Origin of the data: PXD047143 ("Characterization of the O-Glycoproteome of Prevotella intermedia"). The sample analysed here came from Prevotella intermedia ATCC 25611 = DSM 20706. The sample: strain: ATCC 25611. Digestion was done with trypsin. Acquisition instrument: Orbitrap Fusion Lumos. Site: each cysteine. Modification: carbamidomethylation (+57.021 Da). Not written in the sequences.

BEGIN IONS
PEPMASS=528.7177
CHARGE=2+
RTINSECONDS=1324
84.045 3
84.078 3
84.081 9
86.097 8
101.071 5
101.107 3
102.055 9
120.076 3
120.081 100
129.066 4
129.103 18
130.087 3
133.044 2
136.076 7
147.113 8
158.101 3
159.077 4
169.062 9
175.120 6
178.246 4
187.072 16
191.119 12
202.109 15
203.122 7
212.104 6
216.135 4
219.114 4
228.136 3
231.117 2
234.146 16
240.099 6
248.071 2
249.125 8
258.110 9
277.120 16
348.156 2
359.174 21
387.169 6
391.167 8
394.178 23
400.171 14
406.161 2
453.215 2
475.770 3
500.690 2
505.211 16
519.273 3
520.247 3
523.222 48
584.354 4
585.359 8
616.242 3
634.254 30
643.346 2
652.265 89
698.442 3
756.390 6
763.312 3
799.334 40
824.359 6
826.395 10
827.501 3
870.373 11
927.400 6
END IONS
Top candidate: EGAFEECSK (prob. 0.99)
Mass error: -2.0 ppm
Matched intensity: 79%
Backbone bonds with an ion: 8 of 8
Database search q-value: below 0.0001
Order not fixed by the main ion series: none
Fragment assignments:
84.05 immonium E-H2O
84.08 immonium K-NH3
101.07 internal GA-CO
101.11 immonium K
102.06 a1
120.08 immonium F
129.07 internal GA
129.10 y1-H2O
130.09 y1-NH3
133.04 immonium C(cam)
147.11 y1
159.08 a2
169.06 b2-H2O
187.07 b2
191.12 internal AF-CO
216.14 y2-H2O
219.11 internal AF
234.15 y2
240.10 b3-H2O
248.07 internal CS
249.13 internal FE-CO
258.11 b3
277.12 internal FE
348.16 internal AFE
387.17 b4-H2O
391.17 y6-H2O 2+
394.18 y3
400.17 y6 2+
406.16 internal FEE
505.21 y4-H2O
523.22 y4
634.25 y5-H2O
652.27 y5
799.33 y6
870.37 y7
927.40 y8